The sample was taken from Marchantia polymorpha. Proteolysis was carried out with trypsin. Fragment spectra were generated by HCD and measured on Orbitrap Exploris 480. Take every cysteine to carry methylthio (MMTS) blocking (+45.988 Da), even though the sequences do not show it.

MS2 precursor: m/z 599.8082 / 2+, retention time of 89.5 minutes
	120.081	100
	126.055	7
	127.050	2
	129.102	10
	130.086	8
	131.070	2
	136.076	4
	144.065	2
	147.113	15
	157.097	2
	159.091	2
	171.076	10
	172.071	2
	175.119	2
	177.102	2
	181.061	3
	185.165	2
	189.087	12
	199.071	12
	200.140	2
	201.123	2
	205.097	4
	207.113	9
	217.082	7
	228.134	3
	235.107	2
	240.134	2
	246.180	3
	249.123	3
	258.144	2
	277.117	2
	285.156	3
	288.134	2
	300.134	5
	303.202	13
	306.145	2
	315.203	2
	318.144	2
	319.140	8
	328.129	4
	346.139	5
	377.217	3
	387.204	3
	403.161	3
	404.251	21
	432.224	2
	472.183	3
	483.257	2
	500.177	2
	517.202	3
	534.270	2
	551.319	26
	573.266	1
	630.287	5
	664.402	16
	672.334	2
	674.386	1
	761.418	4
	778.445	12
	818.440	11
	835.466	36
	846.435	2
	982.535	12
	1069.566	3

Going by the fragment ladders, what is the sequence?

The neutral mass calculated from the precursor m/z 599.8082 and charge 2+ is 1197.602 Da.

Take water plus a proton (19.018) as the start and read the y series from the C-terminus:
y1 147.113: +128.095 = K
y2 246.180: +99.067 = V
y3 303.202: +57.022 = G
y4 404.251: +101.049 = T
y5 551.319: +147.068 = F
y6 664.402: +113.083 = L/I
y7 778.445: +114.043 = N
y8 835.466: +57.021 = G
y9 982.535: +147.069 = F
y10 1069.566: +87.031 = S
Delta mass, final y ion to intact peptide (MH+): 129.04 = E

The matching sequence is ESFGNLFTGVK, which has a calculated mass of 1197.603 Da. The ladders do not distinguish L from I.

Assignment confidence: very high
Annotation: 120.081 [imm. F], 129.102 [y1-18], 130.086 [y1-17], 147.113 [y1], 157.097 [internal GV], 172.071 [internal GN], 177.102 [internal FG-28], 189.087 [a2], 199.071 [b2-18], 200.140 [internal NL-28], 205.097 [internal FG], 207.113 [internal SF-28], 217.082 [b2], 228.134 [internal NL], 235.107 [internal SF], 240.134 [internal TGV-18], 246.180 [y2], 249.123 [internal FT], 258.144 [internal TGV], 285.156 [internal GNL], 288.134 [internal FTG-18], 303.202 [y3], 306.145 [internal FTG], 319.140 [internal FGN], 346.139 [b3-18], 403.161 [b4-18], 404.251 [y4], 432.224 [internal FGNL], 483.257 [y9-17^2], 517.202 [b5-18], 551.319 [y5], 630.287 [b6-18], 664.402 [y6], 761.418 [y7-17], 778.445 [y7], 818.440 [y8-17], 835.466 [y8], 982.535 [y9], 1069.566 [y10]